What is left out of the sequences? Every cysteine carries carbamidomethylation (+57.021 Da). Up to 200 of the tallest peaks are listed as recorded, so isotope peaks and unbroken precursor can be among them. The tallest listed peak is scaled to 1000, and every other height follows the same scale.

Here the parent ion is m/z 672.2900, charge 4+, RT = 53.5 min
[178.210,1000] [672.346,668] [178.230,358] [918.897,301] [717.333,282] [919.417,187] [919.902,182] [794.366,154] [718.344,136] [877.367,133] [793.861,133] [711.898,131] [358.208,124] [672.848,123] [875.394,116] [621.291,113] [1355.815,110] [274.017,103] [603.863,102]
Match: TCVTCEVSYCDECLK(+114.04)ATHPNK, probability 60%; else other, probability 40%
Observed mass: 2685.131 Da
Annotation: y14(2+) (918.90), y12(2+) isotope (794.37), y12(2+) (793.86), y3 (358.21), y13(2+) (875.39)

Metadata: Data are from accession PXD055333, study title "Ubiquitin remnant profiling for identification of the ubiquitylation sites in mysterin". Organism of origin: Homo sapiens. Recorded for this sample: strain: HEK293T; material: cells; genotype: mysterin RING finger mutant (H4014N) overexpression; extract: K-ε-GG ubiquitin remnant peptide enrichment. Digestion enzyme: trypsin. Which instrument and fragmentation? Orbitrap Fusion Lumos and HCD.